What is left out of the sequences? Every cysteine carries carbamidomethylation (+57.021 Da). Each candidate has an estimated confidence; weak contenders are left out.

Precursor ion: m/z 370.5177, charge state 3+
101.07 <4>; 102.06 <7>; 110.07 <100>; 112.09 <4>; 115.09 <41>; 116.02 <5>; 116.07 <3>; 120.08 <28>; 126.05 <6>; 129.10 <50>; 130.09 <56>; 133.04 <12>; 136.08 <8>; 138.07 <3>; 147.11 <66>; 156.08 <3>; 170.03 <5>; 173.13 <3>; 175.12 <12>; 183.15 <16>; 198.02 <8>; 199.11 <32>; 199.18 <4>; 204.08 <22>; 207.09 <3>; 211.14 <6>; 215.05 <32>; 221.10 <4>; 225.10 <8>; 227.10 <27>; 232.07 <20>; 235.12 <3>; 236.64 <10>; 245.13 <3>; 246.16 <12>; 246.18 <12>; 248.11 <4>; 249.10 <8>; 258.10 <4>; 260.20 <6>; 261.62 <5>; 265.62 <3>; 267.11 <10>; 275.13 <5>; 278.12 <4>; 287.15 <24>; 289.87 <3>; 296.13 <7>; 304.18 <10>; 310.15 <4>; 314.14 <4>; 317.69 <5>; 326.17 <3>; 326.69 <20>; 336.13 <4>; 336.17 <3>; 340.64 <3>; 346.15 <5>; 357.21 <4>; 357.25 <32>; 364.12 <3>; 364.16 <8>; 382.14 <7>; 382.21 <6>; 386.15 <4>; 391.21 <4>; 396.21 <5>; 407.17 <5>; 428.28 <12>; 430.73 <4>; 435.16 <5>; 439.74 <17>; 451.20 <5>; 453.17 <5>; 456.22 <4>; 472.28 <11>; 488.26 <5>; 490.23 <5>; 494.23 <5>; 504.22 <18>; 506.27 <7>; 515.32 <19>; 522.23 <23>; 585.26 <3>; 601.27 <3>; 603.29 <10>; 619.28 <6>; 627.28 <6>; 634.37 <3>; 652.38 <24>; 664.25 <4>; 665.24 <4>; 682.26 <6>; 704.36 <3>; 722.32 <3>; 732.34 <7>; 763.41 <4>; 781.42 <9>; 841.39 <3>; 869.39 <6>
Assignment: ACPEHSAPIK (99%)
Modifications: only the fixed ones | Formula: C47H76N14O15S | Monoisotopic mass: 1108.5335 Da | Bond coverage: 8 of 9 | From protein: Sialin (SLC17A5, Q9NRA2) | Position in protein: 82-91 | Taxon: Homo sapiens | Measured neutral mass: 1108.531 Da | Order not fixed by the main ion series: A1-C2
Fragment matches: imm. H at 110.07; y1 at 147.11; y1-NH3 at 130.09; y1-H2O at 129.10; y3 at 357.25; y6 at 652.38; int PEHSA at 522.23; a2 at 204.08; b2 at 232.07; y6 2+ at 326.69; y5 at 515.32; y8 2+ at 439.74; y4 at 428.28; imm. C(cam) at 133.04; y7 at 781.42; int PEH at 364.16; int HSA at 296.13; imm. E at 102.06; int PEHSAP at 619.28; b6 at 682.26; y7-H2O 2+ at 382.21; y2 at 260.20; int PEH-H2O at 346.15; int PEHS at 451.20; y6-H2O 2+ at 317.69; b6-H2O at 664.25; int HSA-H2O at 278.12; y7 2+ at 391.21; y8-H2O 2+ at 430.73; y7-H2O at 763.41; y6-H2O at 634.37

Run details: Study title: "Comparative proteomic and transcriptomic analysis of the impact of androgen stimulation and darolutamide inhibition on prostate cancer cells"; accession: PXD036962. Taxonomy: Homo sapiens. Proteolysis was carried out with trypsin. Acquired on Q Exactive Plus with HCD.